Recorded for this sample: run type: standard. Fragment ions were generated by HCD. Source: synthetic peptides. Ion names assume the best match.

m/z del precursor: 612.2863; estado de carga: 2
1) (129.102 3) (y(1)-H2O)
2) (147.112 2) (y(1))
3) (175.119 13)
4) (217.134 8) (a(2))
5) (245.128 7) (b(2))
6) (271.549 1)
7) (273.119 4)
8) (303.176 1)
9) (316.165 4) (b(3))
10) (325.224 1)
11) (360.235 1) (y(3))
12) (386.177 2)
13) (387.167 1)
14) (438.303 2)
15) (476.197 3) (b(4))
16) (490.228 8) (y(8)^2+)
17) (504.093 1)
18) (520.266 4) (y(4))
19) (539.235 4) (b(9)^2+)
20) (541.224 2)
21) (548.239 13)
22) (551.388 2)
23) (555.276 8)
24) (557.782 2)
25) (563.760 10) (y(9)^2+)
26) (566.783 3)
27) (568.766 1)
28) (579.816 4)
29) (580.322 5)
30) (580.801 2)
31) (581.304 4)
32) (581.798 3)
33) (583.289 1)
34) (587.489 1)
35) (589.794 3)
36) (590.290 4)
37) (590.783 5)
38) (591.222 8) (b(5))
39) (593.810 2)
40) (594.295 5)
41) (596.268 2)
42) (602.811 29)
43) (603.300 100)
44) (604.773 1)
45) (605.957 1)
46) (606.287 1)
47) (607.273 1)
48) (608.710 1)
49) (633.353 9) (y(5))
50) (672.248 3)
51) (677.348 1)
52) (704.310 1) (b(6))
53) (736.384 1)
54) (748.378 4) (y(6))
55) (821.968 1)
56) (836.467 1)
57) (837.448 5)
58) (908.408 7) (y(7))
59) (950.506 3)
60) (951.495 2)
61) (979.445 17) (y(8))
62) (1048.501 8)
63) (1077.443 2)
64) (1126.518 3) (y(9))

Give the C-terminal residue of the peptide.
Lysine [K].

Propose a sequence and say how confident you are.
PFAC[Carbamidomethyl]DIC[Carbamidomethyl]GRK (99%)

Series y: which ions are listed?
y1, y3, y4, y5, y6, y7, y8 and y9.

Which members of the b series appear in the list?
b2, b3, b4, b5, b6 and b9.

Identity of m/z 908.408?
The m/z 908.408 peak is y(7), meaning the last 7 residues (CDICGRK), charge 1+.